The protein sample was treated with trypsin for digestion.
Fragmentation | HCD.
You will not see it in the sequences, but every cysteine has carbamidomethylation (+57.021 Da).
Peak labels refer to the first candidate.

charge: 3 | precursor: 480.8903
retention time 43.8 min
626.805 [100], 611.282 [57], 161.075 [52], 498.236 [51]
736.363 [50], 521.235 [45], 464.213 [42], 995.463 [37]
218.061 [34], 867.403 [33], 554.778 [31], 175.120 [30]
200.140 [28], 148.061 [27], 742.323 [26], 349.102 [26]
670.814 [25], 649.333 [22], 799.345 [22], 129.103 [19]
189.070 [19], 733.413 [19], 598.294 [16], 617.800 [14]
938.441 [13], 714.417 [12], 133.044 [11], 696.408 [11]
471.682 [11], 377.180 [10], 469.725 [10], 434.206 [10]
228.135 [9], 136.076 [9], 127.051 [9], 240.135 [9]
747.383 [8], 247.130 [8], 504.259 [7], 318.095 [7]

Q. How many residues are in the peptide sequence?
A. 15 residues.

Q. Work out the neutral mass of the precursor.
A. Computed: 1439.649 Da. Method: (m/z − 1.00728) × 3.

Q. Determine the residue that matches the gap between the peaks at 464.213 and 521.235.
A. Spacing 57.022 -> glycine (G), residue mass 57.021.

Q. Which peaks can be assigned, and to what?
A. y1 at 175.120; y3 at 377.180; y4 at 464.213; y5 at 521.235; y6 at 649.333; y7 at 736.363; y8 at 867.403; y8++ at 434.206; y9 at 938.441; y9++ at 469.725; y10 at 995.463; y10++ at 498.236; y11++ at 554.778; y12++ at 598.294; y13++ at 626.805; b2 at 189.070; y13-H2O++ at 617.800; a2 at 161.075

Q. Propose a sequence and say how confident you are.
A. GMGSLGAMSKGSSDR
Conf.: 0.99

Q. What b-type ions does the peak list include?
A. b2.

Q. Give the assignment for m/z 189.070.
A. mz=189.070; ion=b2; description=the first 2 residues (GM), charge 1+

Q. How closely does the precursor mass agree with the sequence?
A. We calculate m/z 480.8905, so the error is -0.4 ppm.